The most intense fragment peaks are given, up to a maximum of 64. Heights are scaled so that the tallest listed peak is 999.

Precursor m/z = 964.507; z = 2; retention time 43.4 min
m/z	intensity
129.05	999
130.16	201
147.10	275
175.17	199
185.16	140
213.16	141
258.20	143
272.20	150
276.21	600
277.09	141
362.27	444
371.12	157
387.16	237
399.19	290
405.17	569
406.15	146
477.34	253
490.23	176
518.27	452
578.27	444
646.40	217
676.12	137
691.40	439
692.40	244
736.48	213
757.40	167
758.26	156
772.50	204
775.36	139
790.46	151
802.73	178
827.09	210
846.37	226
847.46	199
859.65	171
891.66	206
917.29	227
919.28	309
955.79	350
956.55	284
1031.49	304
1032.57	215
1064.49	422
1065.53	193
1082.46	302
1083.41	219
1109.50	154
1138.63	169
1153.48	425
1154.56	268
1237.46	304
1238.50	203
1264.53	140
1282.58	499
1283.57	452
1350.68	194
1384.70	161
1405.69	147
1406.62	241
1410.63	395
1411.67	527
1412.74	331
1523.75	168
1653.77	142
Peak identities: 147.10 is y(1), 362.27 is y(3), 477.34 is y(4), 578.27 is y(5), 691.40 is y(6), 790.46 is y(7), 919.28 is y(8), 1082.46 is y(9), 1153.48 is y(10), 1282.58 is y(11), 1410.63 is y(12), 1523.75 is y(13), 827.09 is y(14)++, 276.21 is b(2), 405.17 is b(3), 518.27 is b(4), 646.40 is b(5), 775.36 is b(6), 846.37 is b(7), 1138.63 is b(9), 1237.46 is b(10), 1350.68 is b(11), 676.12 is b(11)++, 1653.77 is b(14), 129.05 is y(1)-H2O, 772.50 is y(7)-H2O, 1264.53 is y(11)-H2O, 387.16 is b(3)-H2O, 757.40 is b(6)-H2O, 490.23 is a(4), 258.20 is b(2)-H2O or y(2)-NH3, 955.79 is p-H2O++, 406.15 is b(3) isotope, 692.40 is y(6) isotope, 1083.41 is y(9) isotope, 1154.56 is y(10) isotope, 1238.50 is b(10) isotope, 1283.57 is y(11) isotope
Hits:
1) FKEIKEAYEVLTDSQK 99%
Modifications: none; Theoretical neutral mass: 1926.9939 Da; Share of listed intensity explained: 66%; Bond coverage: 14 of 15; Measured neutral mass: 1926.999 Da

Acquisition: The digesting enzyme was trypsin. Spectra were acquired by HCD fragmentation; the instrument was Orbitrap Fusion. MS2 resolution: low (0.5 m/z tolerance).